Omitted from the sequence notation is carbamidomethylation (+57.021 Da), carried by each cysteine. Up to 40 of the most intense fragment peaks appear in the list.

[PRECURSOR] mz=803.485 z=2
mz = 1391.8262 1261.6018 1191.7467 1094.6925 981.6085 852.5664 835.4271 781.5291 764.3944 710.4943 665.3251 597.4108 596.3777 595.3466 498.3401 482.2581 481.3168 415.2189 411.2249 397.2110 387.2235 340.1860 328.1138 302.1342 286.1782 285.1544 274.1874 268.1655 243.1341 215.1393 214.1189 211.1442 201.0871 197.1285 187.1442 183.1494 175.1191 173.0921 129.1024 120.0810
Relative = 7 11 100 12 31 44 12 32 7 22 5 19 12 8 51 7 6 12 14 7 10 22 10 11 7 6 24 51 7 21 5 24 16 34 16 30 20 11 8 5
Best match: LTAEPLEAALVPLLR (high, 99%)
Modified residues: none
Calculated mass: 1604.9501 Da
Bonds covered: 11 of 14
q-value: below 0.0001
Source protein: Glycosyltransferase subfamily 4-like N-terminal domain-containing protein (MXAN_1033, Q1DDH9)
Species: Myxococcus xanthus
Precursor neutral mass: 1604.955 Da
Order not fixed by the main ion series: L1-T2, P12-L14
Peak identities:
1191.75 → y11
498.34 → y4
268.17 → b3-H2O
852.57 → y8
197.13 → b2-H2O
781.53 → y7
981.61 → y9
183.15 → internal PL-CO
211.14 → internal PL
340.19 → internal EPL
710.49 → y6
215.14 → b2
175.12 → y1
597.41 → y5
187.14 → a2
201.09 → internal AE
411.22 → internal AEPL
1094.69 → y10
415.22 → b4
596.38 → y11++
302.13 → internal TAE
173.09 → internal TA
387.22 → a4
595.35 → internal PLEAAL
286.18 → b3
243.13 → internal LE
482.26 → internal PLEAA
1391.83 → y13
397.21 → b4-H2O
481.32 → y4-NH3

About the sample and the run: This sample is of Myxococcus xanthus DK 1622 origin. Sample conditions: strain: DK1622 derivative. Enzyme: trypsin. Spectrometer: Q Exactive.